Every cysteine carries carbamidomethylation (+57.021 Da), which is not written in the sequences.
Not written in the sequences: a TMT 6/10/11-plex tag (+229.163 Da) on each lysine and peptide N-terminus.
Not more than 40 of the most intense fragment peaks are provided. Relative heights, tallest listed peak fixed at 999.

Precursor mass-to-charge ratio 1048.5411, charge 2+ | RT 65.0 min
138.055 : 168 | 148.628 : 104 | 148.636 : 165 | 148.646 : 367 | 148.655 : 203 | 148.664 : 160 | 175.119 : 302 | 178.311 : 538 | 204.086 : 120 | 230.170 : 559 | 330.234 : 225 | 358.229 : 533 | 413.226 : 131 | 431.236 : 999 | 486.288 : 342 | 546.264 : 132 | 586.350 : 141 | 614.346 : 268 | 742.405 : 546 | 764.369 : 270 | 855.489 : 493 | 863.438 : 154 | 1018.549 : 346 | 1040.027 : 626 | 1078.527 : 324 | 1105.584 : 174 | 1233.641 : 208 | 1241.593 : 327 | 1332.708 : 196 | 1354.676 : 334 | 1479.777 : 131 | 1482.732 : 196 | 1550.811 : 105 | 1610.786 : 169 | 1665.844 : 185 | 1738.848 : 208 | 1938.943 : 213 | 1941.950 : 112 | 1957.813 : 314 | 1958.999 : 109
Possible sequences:
1. QQQQLYSQVFADQQR: 0.99
Calculated monoisotopic mass: 2095.0650 Da; Intensity explained: 77%; Order taken from the database: none
Fragment ions: 175.119 = y1 +R, 431.236 = y3 +QQ, 546.264 = y4 +D, 764.369 = y6 +FA, 863.438 = y7 +V, 1078.527 = y9 +SQ, 1241.593 = y10 +Y, 1354.676 = y11 +L, 1482.732 = y12 +Q, 1610.786 = y13 +Q, 1738.848 = y14 +Q, 358.229 = b1 +Q, 486.288 = b2 +Q, 614.346 = b3 +Q, 742.405 = b4 +Q, 855.489 = b5 +L, 1018.549 = b6 +Y, 1105.584 = b7 +S, 1233.641 = b8 +Q, 1332.708 = b9 +V, 1479.777 = b10 +F, 1550.811 = b11 +A, 1665.844 = b12 +D, 413.226 = y3-H2O, 330.234 = a1, 586.350 = a3, 1040.027 = precursor-NH3(2+), 230.170 = tag ion

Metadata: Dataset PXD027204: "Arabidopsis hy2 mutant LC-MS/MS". The origin of the sample is Arabidopsis thaliana. Recorded for this sample: strain: Col-4; material: seedlings; genotype: wild type; medium: half-strength Murashige and Skoog, 1% sucrose, agar; fraction: 5. Protease used: trypsin. The spectra come from Orbitrap Fusion Lumos, and fragmentation was by HCD.